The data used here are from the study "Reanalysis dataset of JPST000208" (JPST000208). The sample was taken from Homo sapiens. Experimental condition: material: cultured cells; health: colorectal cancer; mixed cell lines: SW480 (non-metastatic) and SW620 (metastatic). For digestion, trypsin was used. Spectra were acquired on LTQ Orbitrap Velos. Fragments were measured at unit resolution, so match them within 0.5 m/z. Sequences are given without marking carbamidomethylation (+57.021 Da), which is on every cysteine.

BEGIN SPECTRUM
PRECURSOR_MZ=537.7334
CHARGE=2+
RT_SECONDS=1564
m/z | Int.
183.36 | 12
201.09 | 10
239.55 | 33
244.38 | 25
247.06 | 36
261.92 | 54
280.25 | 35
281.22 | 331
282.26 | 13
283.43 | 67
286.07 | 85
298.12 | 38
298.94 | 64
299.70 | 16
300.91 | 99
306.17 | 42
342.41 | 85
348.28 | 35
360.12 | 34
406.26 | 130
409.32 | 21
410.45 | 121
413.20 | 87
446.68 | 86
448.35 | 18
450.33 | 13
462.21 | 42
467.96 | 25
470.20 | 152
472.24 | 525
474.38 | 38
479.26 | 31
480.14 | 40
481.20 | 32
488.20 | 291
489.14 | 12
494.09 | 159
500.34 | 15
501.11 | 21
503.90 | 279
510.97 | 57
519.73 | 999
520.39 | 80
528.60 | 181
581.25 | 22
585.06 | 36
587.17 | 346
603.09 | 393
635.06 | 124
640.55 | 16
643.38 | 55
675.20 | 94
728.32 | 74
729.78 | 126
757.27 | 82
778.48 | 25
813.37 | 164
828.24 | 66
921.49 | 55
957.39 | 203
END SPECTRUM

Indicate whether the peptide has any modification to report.
The answer is no.

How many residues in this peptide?
Residue count: 11.

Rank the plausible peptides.
SSSPEDPGAEV
Reliability: near certain, 99%

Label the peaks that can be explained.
[(247.06, "y2"), (472.24, "y5"), (587.17, "y6"), (813.37, "y8"), (488.20, "b5"), (603.09, "b6"), (757.27, "b8"), (828.24, "b9"), (957.39, "b10"), (470.20, "b5-H2O"), (528.60, "p-H2O^2"), (489.14, "b5 isotope")]

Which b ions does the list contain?
b5, b6, b8, b9 and b10.

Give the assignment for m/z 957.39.
The ion observed at m/z 957.39 is b10. It represents the first 10 residues (SSSPEDPGAE), charge 1+.

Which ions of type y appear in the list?
y2, y5, y6 and y8.